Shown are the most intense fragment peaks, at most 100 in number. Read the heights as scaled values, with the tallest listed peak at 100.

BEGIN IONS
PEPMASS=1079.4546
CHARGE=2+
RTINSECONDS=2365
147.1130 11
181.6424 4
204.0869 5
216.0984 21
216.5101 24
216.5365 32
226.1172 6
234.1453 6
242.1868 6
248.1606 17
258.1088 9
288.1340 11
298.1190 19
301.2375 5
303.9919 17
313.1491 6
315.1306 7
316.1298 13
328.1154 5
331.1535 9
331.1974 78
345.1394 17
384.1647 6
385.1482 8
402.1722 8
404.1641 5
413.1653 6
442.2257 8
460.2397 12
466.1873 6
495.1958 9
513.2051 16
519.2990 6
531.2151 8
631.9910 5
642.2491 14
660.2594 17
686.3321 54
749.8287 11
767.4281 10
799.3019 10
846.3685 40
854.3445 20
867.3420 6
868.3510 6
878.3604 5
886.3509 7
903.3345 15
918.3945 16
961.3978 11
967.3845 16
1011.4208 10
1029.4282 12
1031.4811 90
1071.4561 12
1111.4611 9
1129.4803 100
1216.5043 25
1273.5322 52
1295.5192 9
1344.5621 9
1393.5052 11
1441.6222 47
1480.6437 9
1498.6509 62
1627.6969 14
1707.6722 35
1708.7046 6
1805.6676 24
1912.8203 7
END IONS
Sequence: EWSQEGPAGSPADC[Carbamidomethyl]PEEPSK
Estimated probability: 99%
Precursor mass error: -0.5 ppm
Matched intensity: 62%
Bonds covered: 15 of 19
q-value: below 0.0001
Protein: Tankyrase 1 binding protein 1 (TNKS1BP1, A0A3Q1N4H7)
Position in protein: 218-237
Order taken from the database: E1-W2, S3-Q4, P11-A12, P15-E16
Ion assignments:
y1	147.1130
y2	234.1453
y3	331.1974
y4	460.2397
y6	686.3321
y7	846.3685
y8	961.3978
y10	1129.4803
y11	1216.5043
y12	1273.5322
y13	1344.5621
y14	1441.6222
y15	1498.6509
y15^2+	749.8287
y16	1627.6969
b2	316.1298
b4	531.2151
b5	660.2594
b10	1029.4282
y4-H2O	442.2257
y10-H2O	1111.4611
y15-H2O	1480.6437
b2-H2O	298.1190
b3-H2O	385.1482
b4-H2O	513.2051
b5-H2O	642.2491
b8-NH3	868.3510
b10-H2O	1011.4208
b13-NH3	1295.5192
a2	288.1340
int(SQ)	216.0984
int(GPA)	226.1172
int(QE)	258.1088
int(PAGS)	313.1491
int(QEG)	315.1306
int(SQE)	345.1394

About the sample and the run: Sampled organism(s): Bos taurus. Conditions of this sample: material: testes parenchyma. Digestion enzyme: trypsin. Recorded with HCD fragmentation (instrument: Q Exactive).